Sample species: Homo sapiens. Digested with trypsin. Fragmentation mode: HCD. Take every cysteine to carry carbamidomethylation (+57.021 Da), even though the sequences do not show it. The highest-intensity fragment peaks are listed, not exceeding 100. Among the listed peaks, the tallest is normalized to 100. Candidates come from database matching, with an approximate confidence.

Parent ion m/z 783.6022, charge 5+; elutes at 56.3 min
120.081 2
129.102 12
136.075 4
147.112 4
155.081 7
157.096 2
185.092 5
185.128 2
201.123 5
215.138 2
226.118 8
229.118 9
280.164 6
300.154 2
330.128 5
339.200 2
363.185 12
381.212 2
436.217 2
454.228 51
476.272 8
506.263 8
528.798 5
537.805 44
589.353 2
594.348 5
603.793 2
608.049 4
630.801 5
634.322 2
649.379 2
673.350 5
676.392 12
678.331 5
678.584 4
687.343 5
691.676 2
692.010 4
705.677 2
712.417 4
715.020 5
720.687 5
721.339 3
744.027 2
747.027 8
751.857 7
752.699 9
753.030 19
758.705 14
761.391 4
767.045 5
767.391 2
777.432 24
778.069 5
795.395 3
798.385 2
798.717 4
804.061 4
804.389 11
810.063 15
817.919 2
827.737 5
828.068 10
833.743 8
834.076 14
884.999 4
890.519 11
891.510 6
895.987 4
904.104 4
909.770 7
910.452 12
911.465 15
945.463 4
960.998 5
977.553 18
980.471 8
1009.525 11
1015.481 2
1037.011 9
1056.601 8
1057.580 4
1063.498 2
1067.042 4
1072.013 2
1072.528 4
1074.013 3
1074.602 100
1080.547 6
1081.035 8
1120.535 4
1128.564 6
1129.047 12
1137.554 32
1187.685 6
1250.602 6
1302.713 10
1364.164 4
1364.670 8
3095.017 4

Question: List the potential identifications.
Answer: {"KVYDQPFHSSALEKEEALSNPGALDLPSLTSLLSEK": "secure"}

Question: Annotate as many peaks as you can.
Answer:
120.081: Imm-F
129.102: y(1)-H2O
136.075: Imm-Y
147.112: y(1)
155.081: int. PG
157.096: int. PS-CO
185.092: int. PS
185.128: int. AL
201.123: int. LS
215.138: int. LT
226.118: int. QP
229.118: int. LD
300.154: int. ALD
330.128: int. EEA
339.200: int. PGAL
363.185: y(3)
454.228: int. PGALD
476.272: y(4)
506.263: b(4)
528.798: y(10)-H2O^2
537.805: y(10)^2
589.353: y(5)
594.348: y(11)^2
630.801: b(11)^2
634.322: b(5)
676.392: y(6)
678.331: b(12)-H2O^2
687.343: b(12)^2
691.676: b(18)^3
692.010: b(18)^3 iso1
720.687: b(19)^3
751.857: b(13)^2
758.705: b(20)^3
777.432: y(7)
810.063: b(22)^3
833.743: b(23)^3
834.076: b(23)^3 iso1
890.519: y(8)
909.770: b(25)^3
977.553: y(9)
980.471: b(17)^2
1015.481: b(8)
1037.011: b(18)^2
1056.601: y(10)-H2O
1057.580: y(10)-NH3
1072.013: b(19)-NH3^2
1074.602: y(10)
1080.547: b(19)^2
1128.564: b(20)-H2O^2
1129.047: b(20)-NH3^2
1137.554: b(20)^2
1187.685: y(11)
1302.713: y(12)
1364.164: b(25)^2
1364.670: b(25)^2 iso1

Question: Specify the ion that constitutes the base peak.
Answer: The ion y(10) gives the peak at m/z 1074.602; it corresponds to the last 10 residues (PSLTSLLSEK), charge 1+.